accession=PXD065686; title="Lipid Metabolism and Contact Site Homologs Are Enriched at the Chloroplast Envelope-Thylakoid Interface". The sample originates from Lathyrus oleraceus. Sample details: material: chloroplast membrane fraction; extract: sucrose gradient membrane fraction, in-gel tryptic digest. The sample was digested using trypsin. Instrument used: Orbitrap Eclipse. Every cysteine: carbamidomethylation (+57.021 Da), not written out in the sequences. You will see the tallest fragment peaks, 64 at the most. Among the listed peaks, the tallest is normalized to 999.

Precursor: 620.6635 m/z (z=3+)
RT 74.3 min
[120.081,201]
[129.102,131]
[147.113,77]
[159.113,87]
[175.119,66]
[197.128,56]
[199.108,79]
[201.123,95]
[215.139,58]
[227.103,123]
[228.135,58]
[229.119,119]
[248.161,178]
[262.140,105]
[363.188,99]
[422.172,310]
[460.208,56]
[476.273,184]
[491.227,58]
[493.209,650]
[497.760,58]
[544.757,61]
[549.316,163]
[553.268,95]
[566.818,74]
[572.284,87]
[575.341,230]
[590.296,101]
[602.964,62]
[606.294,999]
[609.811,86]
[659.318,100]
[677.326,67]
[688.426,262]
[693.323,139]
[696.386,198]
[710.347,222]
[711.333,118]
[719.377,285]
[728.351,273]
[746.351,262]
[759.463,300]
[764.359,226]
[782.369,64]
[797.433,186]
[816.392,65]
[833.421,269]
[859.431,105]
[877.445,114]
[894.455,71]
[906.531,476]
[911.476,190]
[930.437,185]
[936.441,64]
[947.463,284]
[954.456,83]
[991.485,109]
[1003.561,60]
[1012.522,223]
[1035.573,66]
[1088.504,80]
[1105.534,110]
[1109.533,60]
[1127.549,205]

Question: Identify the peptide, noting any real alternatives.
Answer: ELKENNPEFALVLDTK (confidence 0.99)

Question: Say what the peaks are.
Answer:
  147.11 y1
  248.16 y2
  363.19 y3
  476.27 y4
  575.34 y5
  688.43 y6
  759.46 y7
  906.53 y8
  1035.57 y9
  566.82 y10^2
  954.46 b8
  129.10 y1-H2O
  710.35 b6-H2O
  711.33 b6-NH3
  936.44 b8-H2O
  215.14 a2
  120.08 imm. F
Apparently also in the isolation window: IDTNTFFQVR/2 at m/z 620.82, with y1 175.12, b2 229.12, y4 549.32, y5 696.39, y6 797.43, y7 911.48, y8 1012.52, y9 1127.55